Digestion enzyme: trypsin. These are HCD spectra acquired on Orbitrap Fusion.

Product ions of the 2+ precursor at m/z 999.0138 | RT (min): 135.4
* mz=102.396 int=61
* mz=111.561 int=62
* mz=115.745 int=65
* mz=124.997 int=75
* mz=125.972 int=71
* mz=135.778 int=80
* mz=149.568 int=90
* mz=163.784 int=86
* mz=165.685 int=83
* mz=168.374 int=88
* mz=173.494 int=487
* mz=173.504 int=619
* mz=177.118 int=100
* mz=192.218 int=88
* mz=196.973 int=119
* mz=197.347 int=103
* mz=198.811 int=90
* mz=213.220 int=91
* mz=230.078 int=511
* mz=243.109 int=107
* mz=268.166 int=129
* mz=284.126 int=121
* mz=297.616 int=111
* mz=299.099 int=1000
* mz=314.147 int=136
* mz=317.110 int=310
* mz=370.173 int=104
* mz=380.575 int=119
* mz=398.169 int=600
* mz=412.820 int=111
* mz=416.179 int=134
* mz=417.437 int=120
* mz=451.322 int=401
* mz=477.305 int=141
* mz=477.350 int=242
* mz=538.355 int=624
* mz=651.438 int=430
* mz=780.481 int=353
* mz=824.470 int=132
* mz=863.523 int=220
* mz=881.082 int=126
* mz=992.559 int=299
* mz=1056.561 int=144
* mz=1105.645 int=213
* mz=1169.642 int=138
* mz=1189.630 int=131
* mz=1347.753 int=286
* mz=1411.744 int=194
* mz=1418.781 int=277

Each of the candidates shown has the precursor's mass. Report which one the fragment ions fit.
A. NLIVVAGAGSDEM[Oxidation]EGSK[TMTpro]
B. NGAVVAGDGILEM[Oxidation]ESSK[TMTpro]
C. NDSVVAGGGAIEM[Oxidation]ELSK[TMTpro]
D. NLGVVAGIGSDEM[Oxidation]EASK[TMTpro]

Chosen: C (NDSVVAGGGAIEM[Oxidation]ELSK[TMTpro]). Matched b and y ions: 2 for A, 3 for B, 10 for C and 2 for D.

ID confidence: 99%
Assignments: 230.078 (b2+) | 243.109 (int AGGG) | 299.099 (b3-H2O+) | 317.110 (b3+) | 398.169 (b4-H2O+) | 416.179 (b4+) | 451.322 (y1+) | 538.355 (y2+) | 651.438 (y3+) | 780.481 (y4+) | 863.523 (y5-CH4SO+) | 992.559 (y6-CH4SO+) | 1056.561 (y6+) | 1105.645 (y7-CH4SO+) | 1169.642 (y7+) | 1347.753 (y11-CH4SO+) | 1411.744 (y11+) | 1418.781 (y12-CH4SO+)